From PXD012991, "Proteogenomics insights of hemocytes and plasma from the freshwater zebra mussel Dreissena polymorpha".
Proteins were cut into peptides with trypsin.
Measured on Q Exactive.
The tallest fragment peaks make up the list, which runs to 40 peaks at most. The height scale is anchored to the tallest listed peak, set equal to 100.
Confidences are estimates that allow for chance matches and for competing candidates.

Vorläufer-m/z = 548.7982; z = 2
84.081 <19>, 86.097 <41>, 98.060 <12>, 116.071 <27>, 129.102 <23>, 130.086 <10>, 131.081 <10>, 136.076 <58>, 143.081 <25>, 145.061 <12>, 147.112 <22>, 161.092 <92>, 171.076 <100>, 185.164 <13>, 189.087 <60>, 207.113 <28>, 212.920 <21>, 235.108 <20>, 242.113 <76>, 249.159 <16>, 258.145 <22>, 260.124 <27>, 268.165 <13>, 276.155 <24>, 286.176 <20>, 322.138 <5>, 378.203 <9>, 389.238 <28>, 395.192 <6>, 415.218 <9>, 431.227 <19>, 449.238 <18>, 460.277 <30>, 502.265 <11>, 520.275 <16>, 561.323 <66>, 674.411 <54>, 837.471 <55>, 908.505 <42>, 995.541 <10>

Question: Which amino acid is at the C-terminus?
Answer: Lysine, symbol K.

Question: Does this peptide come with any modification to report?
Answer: The answer is no.

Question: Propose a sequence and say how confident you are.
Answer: TSAYITAIEK (prob. 0.99)

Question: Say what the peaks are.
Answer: 84.081 imm K-NH3 | 86.097 imm L/I | 129.102 y1-H2O | 130.086 y1-NH3 | 136.076 imm Y | 147.112 y1 | 161.092 a2 | 171.076 b2-H2O | 189.087 b2 | 207.113 int. AY-CO | 235.108 int. AY | 242.113 b3-H2O | 258.145 y2-H2O | 260.124 b3 | 268.165 int. ITA-H2O | 276.155 y2 | 286.176 int. ITA | 322.138 int. SAY | 378.203 int. YIT | 389.238 y3 | 415.218 int. TAIE | 449.238 int. AYIT | 460.277 y4 | 561.323 y5 | 674.411 y6 | 837.471 y7 | 908.505 y8 | 995.541 y9

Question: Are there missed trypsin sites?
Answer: No missed cleavages.

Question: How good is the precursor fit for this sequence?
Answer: The theoretical value, m/z 548.7979, yields a relative error of +0.6 ppm.

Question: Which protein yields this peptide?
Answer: glutamate dehydrogenase [NAD(P)(+)] (DPMN_024306, A0A9D4LPJ0), residues 521 to 530.